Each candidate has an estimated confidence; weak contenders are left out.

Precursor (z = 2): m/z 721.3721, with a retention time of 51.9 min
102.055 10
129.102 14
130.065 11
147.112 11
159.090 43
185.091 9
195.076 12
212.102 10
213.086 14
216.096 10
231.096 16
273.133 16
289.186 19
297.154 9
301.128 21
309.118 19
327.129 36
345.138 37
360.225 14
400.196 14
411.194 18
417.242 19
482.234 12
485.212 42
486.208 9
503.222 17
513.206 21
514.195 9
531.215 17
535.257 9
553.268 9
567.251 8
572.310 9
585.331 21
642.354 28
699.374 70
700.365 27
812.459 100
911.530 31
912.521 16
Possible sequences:
#1 ETNWVIGGPAGAAAK | confident, 99%
PTMs: none | Formula: C64H100N18O20 | Share of listed intensity explained: 75% | Cleavages seen: 11 of 14 | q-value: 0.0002 | From protein: Sigma-54 dependent transcriptional regulator (NITMOv2_0015, A0A0K2G6I8) | Location: 683-697 | Protein's organism: Nitrospira moscoviensis | Observed mass: 1440.730 Da | Residues the ladder does not order: E1-T2, P9-A10
Fragment assignments: 102.06 [a1], 129.10 [y1-H2O], 147.11 [y1], 159.09 [Imm-W], 212.10 [internal GGP], 213.09 [b2-H2O], 216.10 [internal TN], 231.10 [b2], 273.13 [internal NW-CO], 289.19 [y3], 297.15 [internal PAGA], 301.13 [internal NW], 327.13 [b3-H2O], 345.14 [b3], 360.23 [y4], 400.20 [internal NWV], 417.24 [y5], 503.22 [a4], 513.21 [b4-H2O], 514.20 [b4-NH3], 531.22 [b4], 585.33 [y7], 642.35 [y8], 699.37 [y9], 812.46 [y10], 911.53 [y11]

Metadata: Material from Nitrospira moscoviensis was analysed. Digestion: trypsin. For these measurements the instrument was Q Exactive.